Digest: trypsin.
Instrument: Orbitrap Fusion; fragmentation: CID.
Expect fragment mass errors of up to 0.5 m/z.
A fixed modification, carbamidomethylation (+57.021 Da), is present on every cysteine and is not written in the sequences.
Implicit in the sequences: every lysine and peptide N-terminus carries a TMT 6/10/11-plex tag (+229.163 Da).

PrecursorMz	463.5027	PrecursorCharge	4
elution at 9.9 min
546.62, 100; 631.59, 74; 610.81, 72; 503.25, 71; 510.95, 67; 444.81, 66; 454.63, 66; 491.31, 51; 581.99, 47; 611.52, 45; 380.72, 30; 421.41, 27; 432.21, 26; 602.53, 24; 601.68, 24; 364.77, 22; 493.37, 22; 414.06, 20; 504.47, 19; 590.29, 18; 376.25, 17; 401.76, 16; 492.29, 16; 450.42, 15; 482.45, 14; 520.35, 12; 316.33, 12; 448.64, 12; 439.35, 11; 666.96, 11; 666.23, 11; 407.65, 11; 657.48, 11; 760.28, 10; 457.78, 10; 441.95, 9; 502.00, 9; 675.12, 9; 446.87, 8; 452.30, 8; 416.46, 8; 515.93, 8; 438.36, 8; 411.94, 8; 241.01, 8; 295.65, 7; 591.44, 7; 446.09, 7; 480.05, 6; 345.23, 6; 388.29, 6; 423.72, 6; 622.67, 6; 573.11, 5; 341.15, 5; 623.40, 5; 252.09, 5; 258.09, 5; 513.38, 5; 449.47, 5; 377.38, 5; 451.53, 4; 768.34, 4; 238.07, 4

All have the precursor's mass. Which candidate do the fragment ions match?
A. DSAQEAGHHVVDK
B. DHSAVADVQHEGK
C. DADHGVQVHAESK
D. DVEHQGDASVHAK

Option A, DSAQEAGHHVVDK. b and y ions with a match: 24 for A, 6 for B, 6 for C and 9 for D.

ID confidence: 0.99
Ion assignments:
* 546.62 = y8++
* 631.59 = b10++
* 610.81 = y9++
* 503.25 = b3
* 510.95 = y7++
* 444.81 = b7++
* 491.31 = y2
* 581.99 = b9++
* 432.21 = b2
* 590.29 = y3
* 376.25 = y1
* 492.29 = y2 M+1
* 482.45 = y6++
* 760.28 = b5
* 675.12 = y10++
* 295.65 = y3++
* 591.44 = y3 M+1
* 345.23 = b1
* 513.38 = b8++
* 377.38 = y1 M+1